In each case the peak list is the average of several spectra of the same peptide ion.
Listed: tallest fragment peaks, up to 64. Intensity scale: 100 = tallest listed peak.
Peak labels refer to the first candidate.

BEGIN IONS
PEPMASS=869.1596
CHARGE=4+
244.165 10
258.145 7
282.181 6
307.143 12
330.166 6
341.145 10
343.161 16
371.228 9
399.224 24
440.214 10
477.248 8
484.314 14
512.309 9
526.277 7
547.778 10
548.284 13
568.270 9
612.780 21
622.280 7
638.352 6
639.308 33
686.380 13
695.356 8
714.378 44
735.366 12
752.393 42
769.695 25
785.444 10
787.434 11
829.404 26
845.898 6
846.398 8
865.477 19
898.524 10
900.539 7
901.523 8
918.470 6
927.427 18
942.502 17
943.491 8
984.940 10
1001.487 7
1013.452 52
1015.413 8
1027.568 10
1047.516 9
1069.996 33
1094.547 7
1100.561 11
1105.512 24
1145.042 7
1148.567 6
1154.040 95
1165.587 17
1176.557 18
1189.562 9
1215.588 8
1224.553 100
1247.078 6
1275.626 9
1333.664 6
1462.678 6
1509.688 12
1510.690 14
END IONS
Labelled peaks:
y2: 307.143
y4: 477.248
y5: 548.284
y6: 695.356
y12: 1462.678
y14 2+: 845.898
y15 2+: 927.427
y16 2+: 984.940
y17 2+: 1013.452
y18 2+: 1069.996
y19 2+: 1105.512
y20 2+: 1154.040
y20 3+: 769.695
y21 2+: 1189.562
y22 2+: 1247.078
y20-H2O 2+: 1145.042
b6-H2O: 622.280
b7-H2O: 735.366
int(PAL): 282.181
int(PEVQAL): 638.352
y14 2+ M+1: 846.398
Interpretation: N(+0.98)PEVQALLN(+0.98)DAPALGDYLDEESREHFAGLC(+57.02)K
Estimated confidence: very likely, 85%
Next best: NPEVQ(+0.98)ALLN(+0.98)DAPALGDYLDEESREHFAGLC(+57.02)K (long shot, 10%)
The doubt is over which residue is modified.
PTMs: deamidation on N1, deamidation on N9 and carbamidomethylation on C30 | Intensity explained: 36% | Protein: Histidine--tRNA ligase (hisS, P60906) | Residues: 212-242 | Taxon: Escherichia coli | Order not shown by the fragments: N1-N9, L18-D19, E20-H25, G28-L29, C30-K31

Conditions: organism=Escherichia coli. MS/MS fragmentation: HCD.